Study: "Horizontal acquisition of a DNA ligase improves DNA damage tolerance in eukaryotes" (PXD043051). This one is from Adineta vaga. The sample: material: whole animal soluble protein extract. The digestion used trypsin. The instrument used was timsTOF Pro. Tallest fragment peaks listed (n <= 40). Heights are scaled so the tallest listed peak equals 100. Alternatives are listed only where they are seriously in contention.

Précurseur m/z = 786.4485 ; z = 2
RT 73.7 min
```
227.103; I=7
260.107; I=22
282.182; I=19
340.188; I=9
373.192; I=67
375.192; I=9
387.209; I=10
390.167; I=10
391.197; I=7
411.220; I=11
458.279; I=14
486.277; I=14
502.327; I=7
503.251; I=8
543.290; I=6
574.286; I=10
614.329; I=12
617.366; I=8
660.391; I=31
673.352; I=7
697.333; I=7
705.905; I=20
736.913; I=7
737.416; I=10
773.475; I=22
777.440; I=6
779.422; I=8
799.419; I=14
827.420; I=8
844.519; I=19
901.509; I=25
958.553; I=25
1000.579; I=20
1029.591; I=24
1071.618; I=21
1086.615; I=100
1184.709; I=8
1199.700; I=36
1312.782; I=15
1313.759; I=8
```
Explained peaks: 1086.615 = y11, 373.192 = b3, 1199.700 = y12, 660.391 = y6, 958.553 = y9, 1029.591 = y10, 260.107 = b2, 773.475 = y7, 844.519 = y8, 1312.782 = y13, 486.277 = b4, 458.279 = a4, 799.419 = b8, 614.329 = b6, 737.416 = y14++ isotope, 387.209 = internal C[Carbamidomethyl]LI, 736.913 = y14++, 502.327 = y4, 543.290 = b5, 777.440 = p-H2O++
Assignment: VC[Carbamidomethyl]LIGANALGTEILK
Confidence: 0.99
Elemental formula: C69H122N18O21S | Calculated monoisotopic mass: 1570.8753 Da | Mass error: +4.6 ppm | Share of listed intensity explained: 67% | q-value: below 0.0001 | Stretches of unproven order: G10-T11, E12-K15